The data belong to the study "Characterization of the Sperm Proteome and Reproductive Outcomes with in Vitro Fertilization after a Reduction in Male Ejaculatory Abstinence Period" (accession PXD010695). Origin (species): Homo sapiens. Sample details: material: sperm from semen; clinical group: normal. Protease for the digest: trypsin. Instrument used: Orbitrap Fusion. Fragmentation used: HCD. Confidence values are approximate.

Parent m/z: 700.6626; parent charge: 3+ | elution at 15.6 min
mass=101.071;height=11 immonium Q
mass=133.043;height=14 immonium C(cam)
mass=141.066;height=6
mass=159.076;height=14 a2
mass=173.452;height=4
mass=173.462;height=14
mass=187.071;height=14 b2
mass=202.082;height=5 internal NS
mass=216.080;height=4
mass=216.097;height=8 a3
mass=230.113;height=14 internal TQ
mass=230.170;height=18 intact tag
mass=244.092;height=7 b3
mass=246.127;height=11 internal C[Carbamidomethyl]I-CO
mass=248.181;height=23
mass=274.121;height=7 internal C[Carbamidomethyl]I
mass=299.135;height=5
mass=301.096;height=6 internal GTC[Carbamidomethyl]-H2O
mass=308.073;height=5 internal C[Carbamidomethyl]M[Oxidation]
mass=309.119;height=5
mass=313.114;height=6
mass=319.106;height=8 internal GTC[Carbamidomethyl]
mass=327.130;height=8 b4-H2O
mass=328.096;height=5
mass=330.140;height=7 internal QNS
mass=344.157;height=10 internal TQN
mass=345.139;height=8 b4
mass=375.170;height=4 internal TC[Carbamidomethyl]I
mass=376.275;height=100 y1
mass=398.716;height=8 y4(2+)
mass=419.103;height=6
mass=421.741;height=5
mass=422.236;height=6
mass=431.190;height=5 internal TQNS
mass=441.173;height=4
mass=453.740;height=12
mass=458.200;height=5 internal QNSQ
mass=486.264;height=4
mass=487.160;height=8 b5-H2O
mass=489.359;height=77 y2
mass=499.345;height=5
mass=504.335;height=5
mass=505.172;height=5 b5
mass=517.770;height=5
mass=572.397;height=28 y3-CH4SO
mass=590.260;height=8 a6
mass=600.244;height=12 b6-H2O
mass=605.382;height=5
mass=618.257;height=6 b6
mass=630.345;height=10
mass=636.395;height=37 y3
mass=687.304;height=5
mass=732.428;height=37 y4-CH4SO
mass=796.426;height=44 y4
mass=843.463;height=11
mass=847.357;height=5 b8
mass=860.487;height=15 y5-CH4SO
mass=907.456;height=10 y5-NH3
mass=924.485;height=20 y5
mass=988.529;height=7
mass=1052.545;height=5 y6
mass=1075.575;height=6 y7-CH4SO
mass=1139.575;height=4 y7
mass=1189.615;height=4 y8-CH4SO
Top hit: GEGTC[Carbamidomethyl]ITQNSQQC[Carbamidomethyl]M[Oxidation]LK[TMT6plex] - confident
Mods: carbamidomethylation on C5, carbamidomethylation on C13, oxidation on M14 and a TMT 6/10/11-plex tag on K16
Theoretical neutral mass: 2098.9649 Da
Matched intensity: 80%
From protein: Acrosomal protein SP-10 (ACRV1, P26436)
Residues: 205-220
Species: Homo sapiens
Neutral mass: 2098.966 Da